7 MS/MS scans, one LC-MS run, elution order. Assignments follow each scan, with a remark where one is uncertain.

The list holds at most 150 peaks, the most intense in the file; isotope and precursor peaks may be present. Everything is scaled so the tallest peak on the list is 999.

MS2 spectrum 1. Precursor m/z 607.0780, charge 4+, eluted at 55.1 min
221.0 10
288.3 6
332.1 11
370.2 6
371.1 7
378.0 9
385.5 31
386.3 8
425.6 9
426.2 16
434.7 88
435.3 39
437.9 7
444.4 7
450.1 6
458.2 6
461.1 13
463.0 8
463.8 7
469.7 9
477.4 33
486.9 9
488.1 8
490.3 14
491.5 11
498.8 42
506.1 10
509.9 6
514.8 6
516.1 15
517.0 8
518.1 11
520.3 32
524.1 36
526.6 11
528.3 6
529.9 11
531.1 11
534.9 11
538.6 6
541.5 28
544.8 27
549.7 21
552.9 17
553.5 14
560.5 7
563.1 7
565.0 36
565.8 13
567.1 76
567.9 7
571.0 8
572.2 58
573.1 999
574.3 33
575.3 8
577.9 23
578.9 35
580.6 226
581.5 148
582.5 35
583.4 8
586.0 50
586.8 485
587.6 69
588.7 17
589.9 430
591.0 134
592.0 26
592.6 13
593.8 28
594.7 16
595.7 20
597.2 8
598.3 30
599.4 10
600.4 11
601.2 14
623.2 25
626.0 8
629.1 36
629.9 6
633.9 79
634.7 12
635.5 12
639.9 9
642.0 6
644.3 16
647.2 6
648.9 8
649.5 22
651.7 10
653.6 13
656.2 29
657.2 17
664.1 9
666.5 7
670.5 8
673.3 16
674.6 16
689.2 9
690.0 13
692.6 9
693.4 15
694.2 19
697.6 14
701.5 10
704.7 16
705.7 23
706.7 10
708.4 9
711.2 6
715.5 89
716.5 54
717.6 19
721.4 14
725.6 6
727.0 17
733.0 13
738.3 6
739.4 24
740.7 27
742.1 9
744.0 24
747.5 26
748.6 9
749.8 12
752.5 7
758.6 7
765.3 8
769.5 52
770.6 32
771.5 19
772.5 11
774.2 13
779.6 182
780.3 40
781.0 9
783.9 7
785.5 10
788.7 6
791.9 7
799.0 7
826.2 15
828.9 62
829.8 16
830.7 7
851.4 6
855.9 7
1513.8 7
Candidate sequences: no reliable match

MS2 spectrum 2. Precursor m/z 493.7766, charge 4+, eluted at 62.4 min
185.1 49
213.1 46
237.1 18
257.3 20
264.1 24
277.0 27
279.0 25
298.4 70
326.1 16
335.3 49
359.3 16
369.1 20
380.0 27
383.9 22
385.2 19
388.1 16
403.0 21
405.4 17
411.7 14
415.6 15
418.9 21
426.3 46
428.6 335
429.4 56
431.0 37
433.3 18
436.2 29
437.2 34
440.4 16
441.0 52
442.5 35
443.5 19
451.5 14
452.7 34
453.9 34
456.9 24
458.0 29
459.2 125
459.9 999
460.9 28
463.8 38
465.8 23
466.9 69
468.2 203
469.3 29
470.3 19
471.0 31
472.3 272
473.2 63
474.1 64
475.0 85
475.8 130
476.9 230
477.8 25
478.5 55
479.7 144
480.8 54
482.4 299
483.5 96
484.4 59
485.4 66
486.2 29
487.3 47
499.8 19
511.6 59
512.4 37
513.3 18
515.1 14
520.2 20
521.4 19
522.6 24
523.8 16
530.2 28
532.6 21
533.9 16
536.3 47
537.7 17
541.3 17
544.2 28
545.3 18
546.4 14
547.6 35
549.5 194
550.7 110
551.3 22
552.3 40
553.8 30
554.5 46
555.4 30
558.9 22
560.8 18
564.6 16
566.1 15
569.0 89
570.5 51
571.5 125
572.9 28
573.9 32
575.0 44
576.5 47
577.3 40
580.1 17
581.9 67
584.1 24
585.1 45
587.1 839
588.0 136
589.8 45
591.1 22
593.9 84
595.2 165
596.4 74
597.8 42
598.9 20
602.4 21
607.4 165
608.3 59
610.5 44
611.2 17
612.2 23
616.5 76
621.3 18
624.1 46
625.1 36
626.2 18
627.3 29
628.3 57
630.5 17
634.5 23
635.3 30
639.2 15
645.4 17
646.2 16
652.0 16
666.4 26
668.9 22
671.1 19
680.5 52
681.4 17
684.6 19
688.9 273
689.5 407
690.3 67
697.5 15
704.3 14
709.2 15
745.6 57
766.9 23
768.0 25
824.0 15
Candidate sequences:
#1 RVLLIYDGIHYDPLQR with an M+1 precursor (95%)
Mods: none; Order not shown by the fragments: R1-L4, D7-Y11, D12-R16
Fragment assignments: y5 628.3 | y10++ 607.4 | y11++ 688.9 | y11+++ 459.9 | b4 482.4 | b5 595.2 | b4 13C 483.5 | b5 13C 596.4

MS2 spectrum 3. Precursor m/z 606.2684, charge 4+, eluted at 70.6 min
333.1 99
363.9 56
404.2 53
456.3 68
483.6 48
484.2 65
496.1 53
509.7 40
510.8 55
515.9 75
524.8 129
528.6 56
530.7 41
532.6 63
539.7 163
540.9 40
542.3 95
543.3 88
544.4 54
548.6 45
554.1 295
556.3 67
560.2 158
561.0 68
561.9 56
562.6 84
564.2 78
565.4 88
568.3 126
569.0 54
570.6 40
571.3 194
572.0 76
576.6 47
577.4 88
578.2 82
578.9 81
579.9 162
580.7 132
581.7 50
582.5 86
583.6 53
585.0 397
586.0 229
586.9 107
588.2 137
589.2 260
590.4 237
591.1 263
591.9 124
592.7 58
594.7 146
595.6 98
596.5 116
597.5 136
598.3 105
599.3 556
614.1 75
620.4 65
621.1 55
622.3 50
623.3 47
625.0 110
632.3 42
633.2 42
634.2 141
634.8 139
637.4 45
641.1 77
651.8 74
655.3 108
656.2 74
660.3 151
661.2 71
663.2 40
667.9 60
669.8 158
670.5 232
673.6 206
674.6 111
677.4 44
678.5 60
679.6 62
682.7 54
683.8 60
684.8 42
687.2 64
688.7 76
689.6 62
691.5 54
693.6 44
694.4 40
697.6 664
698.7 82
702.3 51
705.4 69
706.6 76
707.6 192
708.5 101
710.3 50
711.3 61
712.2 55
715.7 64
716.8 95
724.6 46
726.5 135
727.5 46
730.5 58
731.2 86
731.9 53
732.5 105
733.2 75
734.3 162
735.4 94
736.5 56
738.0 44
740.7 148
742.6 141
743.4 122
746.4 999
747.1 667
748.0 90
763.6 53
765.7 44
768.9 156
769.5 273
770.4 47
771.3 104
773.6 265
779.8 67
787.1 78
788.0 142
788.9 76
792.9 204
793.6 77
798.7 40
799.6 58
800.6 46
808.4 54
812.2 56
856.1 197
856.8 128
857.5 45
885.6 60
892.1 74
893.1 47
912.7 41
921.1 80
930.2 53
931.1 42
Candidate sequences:
#1 NAFAC(cam)FDEEASGFIHEDH(cam)LR (50%)
#2 NAFAC(cam)FDEEASGFIHED(cam)HLR (20%)
Fragment assignments, taking the likeliest candidate: y4 597.5 | y5 726.5 | y11++ 669.8 | y12++ 734.3 | y17+++ 697.6 | y18+++ 746.4 | b3 333.1 | b4 404.2 | b5 564.2 | b6 711.3 | y5 13C 727.5

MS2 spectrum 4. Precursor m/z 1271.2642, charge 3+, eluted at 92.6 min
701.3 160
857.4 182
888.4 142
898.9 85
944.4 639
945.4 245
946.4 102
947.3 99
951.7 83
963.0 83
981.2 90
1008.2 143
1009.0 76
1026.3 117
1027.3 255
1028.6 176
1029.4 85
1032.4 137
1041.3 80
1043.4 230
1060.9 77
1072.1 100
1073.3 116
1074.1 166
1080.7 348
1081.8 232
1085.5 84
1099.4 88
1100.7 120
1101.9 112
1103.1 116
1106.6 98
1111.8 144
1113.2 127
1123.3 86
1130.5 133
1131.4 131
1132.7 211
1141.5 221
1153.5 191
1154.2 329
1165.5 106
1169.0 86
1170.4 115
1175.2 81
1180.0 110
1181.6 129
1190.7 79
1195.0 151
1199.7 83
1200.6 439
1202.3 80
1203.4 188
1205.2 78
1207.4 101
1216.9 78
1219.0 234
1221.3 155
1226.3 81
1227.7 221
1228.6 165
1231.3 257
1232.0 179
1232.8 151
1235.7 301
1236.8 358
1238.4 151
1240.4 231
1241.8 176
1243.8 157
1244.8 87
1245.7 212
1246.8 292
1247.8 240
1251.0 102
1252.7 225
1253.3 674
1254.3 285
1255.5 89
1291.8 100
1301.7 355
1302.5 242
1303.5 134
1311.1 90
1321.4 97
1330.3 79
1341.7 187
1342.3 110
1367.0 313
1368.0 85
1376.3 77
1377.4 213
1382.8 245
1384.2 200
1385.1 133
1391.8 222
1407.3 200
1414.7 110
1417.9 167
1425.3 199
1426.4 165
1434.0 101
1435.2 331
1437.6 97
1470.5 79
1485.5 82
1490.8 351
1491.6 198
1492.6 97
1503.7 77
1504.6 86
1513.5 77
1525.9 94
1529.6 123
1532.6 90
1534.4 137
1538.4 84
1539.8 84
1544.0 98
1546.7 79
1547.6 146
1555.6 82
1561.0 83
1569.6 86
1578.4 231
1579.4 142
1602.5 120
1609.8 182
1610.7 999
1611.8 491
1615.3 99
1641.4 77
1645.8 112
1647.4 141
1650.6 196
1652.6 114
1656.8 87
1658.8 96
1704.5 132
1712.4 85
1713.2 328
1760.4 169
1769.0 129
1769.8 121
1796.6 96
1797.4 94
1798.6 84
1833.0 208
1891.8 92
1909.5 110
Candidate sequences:
#1 DSEQVDSWMSRQEAFLENEDLGNSVGSVEALLQK with an M+1 precursor (98%)
Mods: none; Order not shown by the fragments: D1-D6, W8-M9, E13-F15, E17-N18, G22-N23, S24-V25, G26-V28, E29-L31
Fragment assignments: y6 701.3 | y9 944.4 | y11 1130.5 | y13 1301.7 | y14 1414.7 | y15 1529.6 | y16 1658.8 | y18++ 951.7 | y19++ 1008.2 | y22++ 1181.6 | y23++ 1245.7 | y25++ 1367.0 | y27++ 1525.9 | y28++ 1569.6 | b10 1165.5 | b19++ 1141.5 | b31++ 1712.4 | b32++ 1769.0 | b33++ 1833.0 | y23-H2O++ 1236.8 | b28-H2O++ 1546.7 | y9 13C 945.4 | y13 13C 1302.5

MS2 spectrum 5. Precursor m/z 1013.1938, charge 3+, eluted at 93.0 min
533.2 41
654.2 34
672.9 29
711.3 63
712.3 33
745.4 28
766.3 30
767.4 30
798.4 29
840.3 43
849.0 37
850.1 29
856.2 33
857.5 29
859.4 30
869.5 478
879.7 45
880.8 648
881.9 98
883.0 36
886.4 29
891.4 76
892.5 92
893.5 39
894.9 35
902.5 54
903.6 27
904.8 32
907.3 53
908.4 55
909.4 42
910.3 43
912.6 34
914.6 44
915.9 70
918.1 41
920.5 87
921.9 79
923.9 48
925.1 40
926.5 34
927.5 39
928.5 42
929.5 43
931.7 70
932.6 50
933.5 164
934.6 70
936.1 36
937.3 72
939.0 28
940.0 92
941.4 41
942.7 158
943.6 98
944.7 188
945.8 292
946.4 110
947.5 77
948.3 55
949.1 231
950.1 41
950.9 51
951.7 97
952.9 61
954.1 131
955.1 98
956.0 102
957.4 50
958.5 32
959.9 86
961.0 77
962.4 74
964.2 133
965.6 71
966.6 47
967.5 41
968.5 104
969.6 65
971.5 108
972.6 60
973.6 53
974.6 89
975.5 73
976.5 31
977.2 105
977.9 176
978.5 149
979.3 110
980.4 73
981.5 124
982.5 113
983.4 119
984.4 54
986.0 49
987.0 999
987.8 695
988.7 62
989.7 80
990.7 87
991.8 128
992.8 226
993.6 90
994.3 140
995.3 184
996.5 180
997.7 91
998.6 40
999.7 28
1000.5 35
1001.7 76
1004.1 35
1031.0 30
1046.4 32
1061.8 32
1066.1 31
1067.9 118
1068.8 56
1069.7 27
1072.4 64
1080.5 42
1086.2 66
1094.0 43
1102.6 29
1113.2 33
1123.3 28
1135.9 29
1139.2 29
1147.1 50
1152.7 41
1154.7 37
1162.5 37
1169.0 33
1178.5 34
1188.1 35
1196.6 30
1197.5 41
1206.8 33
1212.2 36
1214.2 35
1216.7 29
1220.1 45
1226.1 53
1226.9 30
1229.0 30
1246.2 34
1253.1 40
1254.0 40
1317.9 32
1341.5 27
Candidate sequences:
#1 (cam)-VILQAANSDIQQAWVQDINQVLETQR (30%)
Fragment assignments: y6 745.4 | y16++ 978.5

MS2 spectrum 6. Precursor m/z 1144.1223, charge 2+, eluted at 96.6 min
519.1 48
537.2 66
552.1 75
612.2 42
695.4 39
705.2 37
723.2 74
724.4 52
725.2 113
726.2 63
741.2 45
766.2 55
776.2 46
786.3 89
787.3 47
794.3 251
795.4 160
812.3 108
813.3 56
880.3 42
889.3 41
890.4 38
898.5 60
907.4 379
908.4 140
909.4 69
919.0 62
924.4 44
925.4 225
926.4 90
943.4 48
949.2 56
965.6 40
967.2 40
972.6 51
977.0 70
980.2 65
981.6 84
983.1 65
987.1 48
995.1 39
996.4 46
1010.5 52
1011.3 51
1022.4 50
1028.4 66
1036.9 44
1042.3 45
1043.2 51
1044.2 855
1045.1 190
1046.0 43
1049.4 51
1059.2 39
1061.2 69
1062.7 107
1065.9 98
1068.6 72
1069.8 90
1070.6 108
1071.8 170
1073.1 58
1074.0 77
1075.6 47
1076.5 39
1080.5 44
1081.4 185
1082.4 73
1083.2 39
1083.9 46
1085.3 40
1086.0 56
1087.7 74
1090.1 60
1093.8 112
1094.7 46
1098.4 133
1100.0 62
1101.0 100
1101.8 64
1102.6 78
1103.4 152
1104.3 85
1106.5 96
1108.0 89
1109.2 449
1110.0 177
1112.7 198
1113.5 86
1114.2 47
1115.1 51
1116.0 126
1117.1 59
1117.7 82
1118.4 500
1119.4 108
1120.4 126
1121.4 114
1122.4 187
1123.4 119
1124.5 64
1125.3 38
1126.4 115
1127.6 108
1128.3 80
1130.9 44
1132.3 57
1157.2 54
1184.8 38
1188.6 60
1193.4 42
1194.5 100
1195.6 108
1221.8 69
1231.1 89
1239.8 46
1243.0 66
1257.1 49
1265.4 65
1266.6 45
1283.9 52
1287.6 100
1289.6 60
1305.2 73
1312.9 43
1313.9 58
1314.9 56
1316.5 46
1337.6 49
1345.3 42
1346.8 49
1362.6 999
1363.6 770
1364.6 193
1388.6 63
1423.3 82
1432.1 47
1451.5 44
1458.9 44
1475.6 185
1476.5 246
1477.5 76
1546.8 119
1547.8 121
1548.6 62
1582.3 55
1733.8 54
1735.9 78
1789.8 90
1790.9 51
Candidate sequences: unknown

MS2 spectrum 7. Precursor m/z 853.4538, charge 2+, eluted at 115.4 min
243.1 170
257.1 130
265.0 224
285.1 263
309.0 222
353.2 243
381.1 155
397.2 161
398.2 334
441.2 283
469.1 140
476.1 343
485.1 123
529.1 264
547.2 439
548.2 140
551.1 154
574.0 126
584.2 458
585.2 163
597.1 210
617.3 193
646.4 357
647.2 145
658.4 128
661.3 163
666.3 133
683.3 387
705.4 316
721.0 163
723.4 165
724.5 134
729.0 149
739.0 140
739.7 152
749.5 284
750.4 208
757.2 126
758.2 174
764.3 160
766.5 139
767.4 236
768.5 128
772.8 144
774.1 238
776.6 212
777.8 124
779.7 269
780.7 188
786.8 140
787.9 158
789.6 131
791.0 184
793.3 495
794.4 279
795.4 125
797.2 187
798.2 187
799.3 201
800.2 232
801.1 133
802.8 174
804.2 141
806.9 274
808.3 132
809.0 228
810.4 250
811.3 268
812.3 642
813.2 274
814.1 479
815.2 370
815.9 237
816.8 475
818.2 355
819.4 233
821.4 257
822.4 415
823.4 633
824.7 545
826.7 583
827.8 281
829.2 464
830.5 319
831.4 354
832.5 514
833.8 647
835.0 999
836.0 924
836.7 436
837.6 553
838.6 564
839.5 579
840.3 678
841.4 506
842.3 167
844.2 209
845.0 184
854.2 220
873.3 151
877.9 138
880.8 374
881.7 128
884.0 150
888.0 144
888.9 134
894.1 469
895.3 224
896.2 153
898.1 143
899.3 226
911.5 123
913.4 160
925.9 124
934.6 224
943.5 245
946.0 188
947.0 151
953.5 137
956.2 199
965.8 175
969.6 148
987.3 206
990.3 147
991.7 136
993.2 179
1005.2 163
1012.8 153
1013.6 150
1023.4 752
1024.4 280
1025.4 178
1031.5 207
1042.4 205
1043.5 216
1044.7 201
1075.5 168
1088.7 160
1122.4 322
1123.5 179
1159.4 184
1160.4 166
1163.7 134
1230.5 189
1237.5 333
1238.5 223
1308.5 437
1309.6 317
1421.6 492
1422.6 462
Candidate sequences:
#1 (cam)-NLLADVETFVADTLK (70%)
Fragment assignments: y4 476.1 | y5 547.2 | y6 646.4 | y7 793.3 | y9 1023.4 | y10 1122.4 | y11 1237.5 | y12 1308.5 | y13 1421.6 | b2 285.1 | b3 398.2 | b4 469.1 | b5 584.2 | b6 683.3 | b7 812.3 | b8 913.4 | b10 1159.4 | b11 1230.5 | y2-NH3 243.1 | b3-NH3 381.1 | b6-NH3 666.3 | b9-H2O 1042.4 | a2 257.1 | a4 441.2 | y5 13C 548.2 | b5 13C 585.2 | y6 13C 647.2 | y7 13C 794.4 | b7 13C 813.2 | y9 13C 1024.4 | y10 13C 1123.5 | b10 13C 1160.4 | y11 13C 1238.5 | y12 13C 1309.6 | y13 13C 1422.6

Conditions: Digestion: trypsin. The experiment used CID for fragmentation. Fragment m/z values are accurate only to about 0.5.